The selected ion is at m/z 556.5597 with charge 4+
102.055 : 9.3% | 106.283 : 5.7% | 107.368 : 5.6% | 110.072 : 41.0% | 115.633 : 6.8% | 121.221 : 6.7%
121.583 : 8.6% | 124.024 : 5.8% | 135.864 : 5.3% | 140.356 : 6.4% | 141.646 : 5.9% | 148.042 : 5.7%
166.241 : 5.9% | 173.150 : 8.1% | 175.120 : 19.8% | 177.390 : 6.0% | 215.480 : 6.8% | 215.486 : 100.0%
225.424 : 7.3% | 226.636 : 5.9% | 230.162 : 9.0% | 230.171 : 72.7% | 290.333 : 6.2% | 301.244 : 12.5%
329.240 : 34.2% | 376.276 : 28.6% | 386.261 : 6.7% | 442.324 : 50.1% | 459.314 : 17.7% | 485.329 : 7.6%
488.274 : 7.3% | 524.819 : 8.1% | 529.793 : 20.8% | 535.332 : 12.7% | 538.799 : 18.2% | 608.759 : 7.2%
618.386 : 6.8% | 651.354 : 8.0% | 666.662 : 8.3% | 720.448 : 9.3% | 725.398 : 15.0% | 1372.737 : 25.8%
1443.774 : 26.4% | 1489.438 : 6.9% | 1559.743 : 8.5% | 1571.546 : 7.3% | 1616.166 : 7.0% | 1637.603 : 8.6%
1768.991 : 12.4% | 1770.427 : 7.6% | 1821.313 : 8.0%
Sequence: [+229.1629]-C[+57.0215]VVHIHTPAGAAVSAM[+15.9949]K[+229.1629] [0.90]
Molecular formula: C91[13C]8H165N25[15N]2O26S2
Calculated monoisotopic mass: 2222.2070 Da
Intensity explained: 37%
Cleavages seen: 7 of 16
Taxon: Homo sapiens
Neutral mass: 2222.210 Da
Order not fixed by the main ion series: C1-H4, I5-H6, P8-G10, V13-M16
Annotated peaks: 376.28 is y1 | 725.40 is b4 | 488.27 is b6^2 | 538.80 is b7^2 | 651.35 is b10^2 | 1372.74 is b11 | 1443.77 is b12 | 459.31 is y2-CH4SO | 529.79 is b7-H2O^2 | 110.07 is imm. H | 230.17 is intact tag

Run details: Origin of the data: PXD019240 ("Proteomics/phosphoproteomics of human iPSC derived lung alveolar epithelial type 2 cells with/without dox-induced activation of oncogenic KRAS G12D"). The sample was prepared from Homo sapiens. Peptides were produced with trypsin as the protease. For these measurements the instrument was Q Exactive HF-X. Fragments with a clear isotope pattern were recalculated as singly charged ions.